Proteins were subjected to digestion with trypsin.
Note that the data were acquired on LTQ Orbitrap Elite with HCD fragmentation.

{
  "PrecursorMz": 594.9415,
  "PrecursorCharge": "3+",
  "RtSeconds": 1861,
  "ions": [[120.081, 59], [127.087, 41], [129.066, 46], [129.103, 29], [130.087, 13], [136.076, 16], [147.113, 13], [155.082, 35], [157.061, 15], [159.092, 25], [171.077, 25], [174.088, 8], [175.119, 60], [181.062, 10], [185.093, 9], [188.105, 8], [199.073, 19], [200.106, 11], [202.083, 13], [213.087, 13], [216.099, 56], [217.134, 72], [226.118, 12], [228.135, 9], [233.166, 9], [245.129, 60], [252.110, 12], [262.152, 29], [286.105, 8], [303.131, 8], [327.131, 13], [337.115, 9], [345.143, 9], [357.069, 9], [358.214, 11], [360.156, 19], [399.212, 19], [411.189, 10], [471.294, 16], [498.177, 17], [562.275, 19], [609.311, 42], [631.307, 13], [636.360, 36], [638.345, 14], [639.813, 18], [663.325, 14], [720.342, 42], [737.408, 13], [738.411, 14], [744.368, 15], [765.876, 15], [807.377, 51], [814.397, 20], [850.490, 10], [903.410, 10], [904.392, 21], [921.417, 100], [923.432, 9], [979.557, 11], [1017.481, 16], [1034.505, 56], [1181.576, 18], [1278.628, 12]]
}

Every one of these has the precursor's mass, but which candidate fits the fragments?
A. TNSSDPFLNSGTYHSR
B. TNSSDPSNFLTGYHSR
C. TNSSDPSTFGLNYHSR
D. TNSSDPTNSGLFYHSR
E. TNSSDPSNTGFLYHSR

A = TNSSDPFLNSGTYHSR. Matched b and y fragment ions: 15 for A, 11 for B, 10 for C, 10 for D and 10 for E.

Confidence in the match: almost certain
Labelled peaks: F immonium = 120.081, Y immonium = 136.076, NS-CO internal = 174.088, y1 = 175.119, DP-CO internal = 185.093, a2 = 188.105, b2-NH3 = 199.073, y3++ = 200.106, NS internal = 202.083, DP internal = 213.087, b2 = 216.099, PF-CO internal = 217.134, LN internal = 228.135, PF internal = 245.129, y2 = 262.152, b3-NH3 = 286.105, b3 = 303.131, PFL internal = 358.214, DPF internal = 360.156, y3 = 399.212, y4 = 562.275, y11-NH3++ = 631.307, y11++ = 639.813, y5 = 663.325, y6 = 720.342, y7 = 807.377, y8-H2O = 903.410, y8-NH3 = 904.392, y8 = 921.417, y9-NH3 = 1017.481, y9 = 1034.505, y10 = 1181.576, y11 = 1278.628